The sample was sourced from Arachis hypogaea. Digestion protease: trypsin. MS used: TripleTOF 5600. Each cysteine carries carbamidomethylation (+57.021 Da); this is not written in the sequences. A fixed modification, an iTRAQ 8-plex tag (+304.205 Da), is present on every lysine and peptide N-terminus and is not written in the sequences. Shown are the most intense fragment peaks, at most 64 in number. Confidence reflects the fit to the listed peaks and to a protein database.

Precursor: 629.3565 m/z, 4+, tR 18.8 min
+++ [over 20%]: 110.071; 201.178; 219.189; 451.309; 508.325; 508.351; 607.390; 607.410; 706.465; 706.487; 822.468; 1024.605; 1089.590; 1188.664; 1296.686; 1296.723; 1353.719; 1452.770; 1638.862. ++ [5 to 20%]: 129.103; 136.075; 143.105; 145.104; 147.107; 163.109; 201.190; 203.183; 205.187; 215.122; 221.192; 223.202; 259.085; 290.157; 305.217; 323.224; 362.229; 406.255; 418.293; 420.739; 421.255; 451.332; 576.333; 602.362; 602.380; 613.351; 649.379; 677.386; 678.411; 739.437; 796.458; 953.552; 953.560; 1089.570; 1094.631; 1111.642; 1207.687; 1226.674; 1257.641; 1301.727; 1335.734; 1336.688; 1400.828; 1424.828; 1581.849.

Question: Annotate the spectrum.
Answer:
451.31,y1+
607.41,y3+
706.49,y4+
406.26,b1+
602.38,b3+
739.44,b4+
953.56,b6+
1024.61,b7+
1111.64,b8+
613.35,b9++
1296.72,b10+
1353.72,b11+
677.39,b11++
1581.85,b13+
1638.86,b14+
822.47,b5-H2O+
1207.69,b9-H2O+
1335.73,b11-H2O+
110.07,imm(H)

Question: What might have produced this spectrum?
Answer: {"TPVHTIASNAGVEGAVVVGK": "very strong, 99%"}

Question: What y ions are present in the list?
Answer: y1, y3 and y4.